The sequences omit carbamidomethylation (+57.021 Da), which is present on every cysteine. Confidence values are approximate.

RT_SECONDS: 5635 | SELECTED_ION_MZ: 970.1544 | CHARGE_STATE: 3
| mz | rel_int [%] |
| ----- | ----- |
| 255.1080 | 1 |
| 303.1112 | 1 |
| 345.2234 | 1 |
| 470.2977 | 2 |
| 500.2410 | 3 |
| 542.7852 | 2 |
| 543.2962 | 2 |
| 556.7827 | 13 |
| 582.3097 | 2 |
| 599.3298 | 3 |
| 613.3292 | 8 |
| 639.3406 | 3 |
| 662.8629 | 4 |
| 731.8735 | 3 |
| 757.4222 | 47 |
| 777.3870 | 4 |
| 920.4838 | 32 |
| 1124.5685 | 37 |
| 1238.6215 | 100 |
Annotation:
ion	m/z
y7	757.4222
y8 +Y	920.4838
y10 +GF	1124.5685
y11 +N	1238.6215
b8^2	500.2410
b9^2 +L	556.7827
b10^2 +L	613.3292
b11^2 +V	662.8629
b2-H2O	255.1080
b13-H2O^2	777.3870
What it could be:
  (carb)-TQPLQHHNLLVCSVNGFYPGSIEVR: 40%

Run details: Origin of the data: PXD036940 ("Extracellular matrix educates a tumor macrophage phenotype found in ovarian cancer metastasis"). Material from Homo sapiens was analysed. Conditions of this sample: clinical group: ovarian cancer metastasis; extract: ECM enrichment, urea solubilization, trypsin digest. The proteins had been digested by trypsin. Data were collected on Q Exactive.